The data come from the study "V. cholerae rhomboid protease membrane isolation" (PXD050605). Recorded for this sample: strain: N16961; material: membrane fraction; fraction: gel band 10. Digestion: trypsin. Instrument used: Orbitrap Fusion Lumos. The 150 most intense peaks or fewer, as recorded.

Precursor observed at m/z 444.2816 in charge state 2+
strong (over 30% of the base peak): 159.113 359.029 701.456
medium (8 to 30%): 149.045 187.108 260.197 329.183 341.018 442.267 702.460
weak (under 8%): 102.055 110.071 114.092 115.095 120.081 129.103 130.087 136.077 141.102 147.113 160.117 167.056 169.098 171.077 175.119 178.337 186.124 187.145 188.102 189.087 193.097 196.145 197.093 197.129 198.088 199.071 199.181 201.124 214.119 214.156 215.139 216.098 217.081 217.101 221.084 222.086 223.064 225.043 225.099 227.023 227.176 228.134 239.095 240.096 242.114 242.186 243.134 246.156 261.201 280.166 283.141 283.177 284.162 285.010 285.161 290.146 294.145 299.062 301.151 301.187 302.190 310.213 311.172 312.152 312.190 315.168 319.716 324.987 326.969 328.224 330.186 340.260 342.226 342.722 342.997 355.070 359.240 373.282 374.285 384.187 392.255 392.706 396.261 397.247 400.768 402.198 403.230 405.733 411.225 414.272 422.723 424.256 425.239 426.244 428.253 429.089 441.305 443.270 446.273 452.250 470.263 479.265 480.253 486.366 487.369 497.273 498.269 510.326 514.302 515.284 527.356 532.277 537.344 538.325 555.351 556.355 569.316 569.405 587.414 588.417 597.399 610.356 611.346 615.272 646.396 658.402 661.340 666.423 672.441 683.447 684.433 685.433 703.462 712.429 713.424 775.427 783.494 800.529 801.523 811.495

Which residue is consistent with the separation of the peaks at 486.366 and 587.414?
With a residue mass of 101.048, threonine (T) matches the gap of 101.048.

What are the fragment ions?
147.113,y1
260.197,y2
373.282,y3
486.366,y4
587.414,y5
701.456,y6
800.529,y7
400.768,y7^2
187.108,b2
301.151,b3
402.198,b4
515.284,b5
129.103,y1-H2O
130.087,y1-NH3
242.186,y2-H2O
569.405,y5-H2O
683.447,y6-H2O
684.433,y6-NH3
342.226,y6-H2O^2
342.722,y6-NH3^2
783.494,y7-NH3
392.255,y7-NH3^2
169.098,b2-H2O
283.141,b3-H2O
384.187,b4-H2O
497.273,b5-H2O
610.356,b6-H2O
611.346,b6-NH3
159.113,a2
186.124,int. VN-CO
187.145,int. TL-CO
188.102,int. NT-CO
197.129,int. TL-H2O
198.088,int. NT-H2O
199.181,int. LI-CO
214.119,int. VN
215.139,int. TL
216.098,int. NT
227.176,int. LI
310.213,int. TLI-H2O
311.172,int. NTL-H2O
315.168,int. VNT
328.224,int. TLI
329.183,int. NTL
340.260,int. LII
428.253,int. VNTL
441.305,int. TLII
442.267,int. NTLI
160.117,a2 M+1
217.101,int. NT M+1
261.201,y2 M+1
330.186,int. NTL M+1
374.285,y3 M+1
443.270,int. NTLI M+1
487.369,y4 M+1
588.417,y5 M+1
685.433,y6-NH3 M+1
702.460,y6 M+1
703.462,y6 M+2

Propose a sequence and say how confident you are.
SVNTLIIK
Match confidence: near certain, 99%

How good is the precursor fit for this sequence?
Calc. m/z 444.2817, error -0.1 ppm.

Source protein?
Large ribosomal subunit protein uL23 (rplW, Q9KNY6), residues 57 to 64.

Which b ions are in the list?
b2, b3, b4 and b5.

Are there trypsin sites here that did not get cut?
No missed sites.